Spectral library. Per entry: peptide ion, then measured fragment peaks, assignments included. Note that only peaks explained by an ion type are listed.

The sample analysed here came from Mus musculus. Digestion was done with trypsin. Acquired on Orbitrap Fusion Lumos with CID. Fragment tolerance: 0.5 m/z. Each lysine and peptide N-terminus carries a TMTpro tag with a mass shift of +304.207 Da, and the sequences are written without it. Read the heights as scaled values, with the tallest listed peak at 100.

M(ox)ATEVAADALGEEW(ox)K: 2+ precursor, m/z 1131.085
• picco 451.20: 53 "y1"
• picco 753.30: 55 "b4"
• picco 782.34: 50 "y3"
• picco 852.53: 57 "b5"
• picco 923.36: 24 "b6"
• picco 968.42: 100 "y5"
• picco 969.50: 49 "y5 M+1"
• picco 994.47: 24 "b7"
• picco 1109.38: 45 "b8"
• picco 1152.56: 89 "y7"
• picco 1267.59: 27 "y8"
• picco 1293.46: 26 "b10"
• picco 1409.71: 34 "y10"
Posterior probability: 0.90